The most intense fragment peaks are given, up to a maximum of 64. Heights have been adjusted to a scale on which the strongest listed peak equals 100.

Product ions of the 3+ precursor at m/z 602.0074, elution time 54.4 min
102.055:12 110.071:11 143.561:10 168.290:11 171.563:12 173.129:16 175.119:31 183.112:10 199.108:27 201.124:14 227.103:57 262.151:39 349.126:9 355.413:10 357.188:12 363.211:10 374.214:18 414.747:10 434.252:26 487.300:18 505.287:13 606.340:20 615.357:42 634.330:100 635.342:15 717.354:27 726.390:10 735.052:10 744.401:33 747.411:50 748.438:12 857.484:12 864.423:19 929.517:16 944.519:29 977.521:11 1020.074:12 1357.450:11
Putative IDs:
- (+304.21)-EAEILSLEGAIAQR	confident, 99%
Modifications: an iTRAQ 8-plex tag on the N-terminus | Monoisotopic mass: 1803.0045 Da | Precursor mass error: -2.3 ppm | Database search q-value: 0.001 | Precursor neutral mass: 1803.000 Da
Peak labels:
m/z 102.055: immonium E
m/z 173.129: int LS-CO
m/z 175.119: y1
m/z 183.112: int LS-H2O
m/z 201.124: int LS
m/z 357.188: y3-NH3
m/z 374.214: y3
m/z 434.252: b1
m/z 487.300: y4
m/z 505.287: b2
m/z 606.340: a3
m/z 615.357: y6
m/z 634.330: b3
m/z 726.390: y7-H2O
m/z 744.401: y7
m/z 747.411: b4
m/z 857.484: y8
m/z 929.517: b6-H2O
m/z 944.519: y9

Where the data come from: The specimen is from Capra hircus. Digestion protease: trypsin. The measurements were made on Q Exactive HF.